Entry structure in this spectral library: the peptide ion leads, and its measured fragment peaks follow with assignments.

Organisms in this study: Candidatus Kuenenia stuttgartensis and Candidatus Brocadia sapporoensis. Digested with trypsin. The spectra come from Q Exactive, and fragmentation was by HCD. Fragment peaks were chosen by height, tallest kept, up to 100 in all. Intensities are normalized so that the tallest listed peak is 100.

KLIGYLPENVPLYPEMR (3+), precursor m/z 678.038
905.458/100.0 [y7]
547.287/58.9
175.120/50.2 [y1]
183.150/40.2
532.258/40.1 [y4]
695.321/35.0 [y5]
211.145/30.3
688.444/29.7 [b6]
779.387/28.7
341.148/26.5 [PEN internal]
306.161/22.2 [y2]
147.114/22.0
272.174/20.1
201.124/19.6
227.103/17.1
450.234/16.9
143.119/16.7
515.232/15.0 [y4-NH3]
1028.595/14.9
635.313/14.1
808.410/13.9 [y6]
159.092/13.6
877.444/12.7
187.145/12.4
587.320/12.0
173.130/11.9
286.188/11.3
274.147/11.2
617.313/11.0
177.103/10.9
185.093/10.7
171.113/10.6
170.093/10.5
199.182/10.5
564.280/10.4
158.092/10.3 [y1-NH3]
1029.582/10.1
213.088/9.8
1117.514/9.6
215.140/9.5
167.020/9.5
233.167/9.2
167.093/9.1
217.135/9.0
870.431/9.0
701.366/8.9
914.532/8.4 [b8]
199.108/8.2
173.056/8.1
334.178/8.0 [IGY internal]
229.120/8.0
374.210/8.0 [YLP internal]
575.359/7.9 [b5]
406.208/7.6
197.129/7.6
189.135/7.5
440.218/7.5 [PENV internal]
375.237/7.5
404.115/7.3
141.102/7.2
228.135/7.1
159.077/6.8
169.098/6.8
447.263/6.7 [LIGY internal]
187.072/6.7
169.134/6.6 [b3-H2O 2+]
245.129/6.6
931.447/6.5
175.088/6.5
244.166/6.4
197.166/6.2
298.143/6.2
183.114/6.2
186.125/6.1
419.269/6.0
748.395/6.0
157.098/5.9
326.173/5.9
200.140/5.9
660.366/5.8
857.462/5.7
155.118/5.6
453.233/5.5 [y7 2+]
204.136/5.4
155.082/5.4
246.128/5.3
249.161/5.2
705.392/5.1
185.165/5.1
172.109/5.1
226.156/5.1
805.419/5.1
205.099/5.0
355.274/5.0 [b3]
143.082/4.9
198.089/4.9
240.136/4.9
894.436/4.9
181.098/4.8
261.159/4.8
Posterior probability: 99%